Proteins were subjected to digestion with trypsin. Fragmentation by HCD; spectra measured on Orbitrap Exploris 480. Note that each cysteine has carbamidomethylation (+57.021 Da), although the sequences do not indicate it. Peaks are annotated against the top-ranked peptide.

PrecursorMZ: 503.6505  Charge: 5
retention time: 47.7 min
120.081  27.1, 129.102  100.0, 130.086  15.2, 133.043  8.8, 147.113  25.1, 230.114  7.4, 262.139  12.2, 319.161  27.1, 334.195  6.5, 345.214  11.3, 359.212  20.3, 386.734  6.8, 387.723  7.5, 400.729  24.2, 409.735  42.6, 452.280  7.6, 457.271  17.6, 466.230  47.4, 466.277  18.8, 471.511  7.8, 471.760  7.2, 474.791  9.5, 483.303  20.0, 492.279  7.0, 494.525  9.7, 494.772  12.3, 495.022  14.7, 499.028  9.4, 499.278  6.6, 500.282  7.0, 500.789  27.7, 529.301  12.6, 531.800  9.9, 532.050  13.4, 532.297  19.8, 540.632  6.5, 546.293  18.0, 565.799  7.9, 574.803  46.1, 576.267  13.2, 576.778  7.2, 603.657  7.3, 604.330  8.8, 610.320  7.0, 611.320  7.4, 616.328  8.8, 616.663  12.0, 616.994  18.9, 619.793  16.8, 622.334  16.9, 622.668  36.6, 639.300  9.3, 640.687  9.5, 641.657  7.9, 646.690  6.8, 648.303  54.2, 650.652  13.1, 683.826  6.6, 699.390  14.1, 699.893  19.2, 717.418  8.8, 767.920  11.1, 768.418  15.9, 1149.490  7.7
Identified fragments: 147.113 y_1; 262.139 y_2; 319.161 y_3; 466.230 y_4; 619.793 y_11(2+); 648.303 y_12(2+); 683.826 y_13(2+); 483.303 b_4; 717.418 b_6; 359.212 b_6(2+); 409.735 b_7(2+); 466.277 b_8(2+); 546.293 b_9(2+); 574.803 b_10(2+); 610.320 b_11(2+); 650.652 b_18(3+); 129.102 y_1-18; 130.086 y_1-17; 639.300 y_12-18(2+); 400.729 b_7-18(2+); 457.271 b_8-18(2+); 565.799 b_10-18(2+); 120.081 imm(F); 133.043 imm(C(cam))
Candidates:
  QRVVPHTLCGAGSNDRNSVFGDK, probability 99%
Mods: only the fixed ones
Calculated mass: 2513.2194 Da
Mass error: -1.3 ppm
Share of listed intensity explained: 57%
Cleavages seen: 13 of 22
Observed mass: 2513.216 Da
Stretches of unproven order: Q1-V4, P5-H6, S13-S18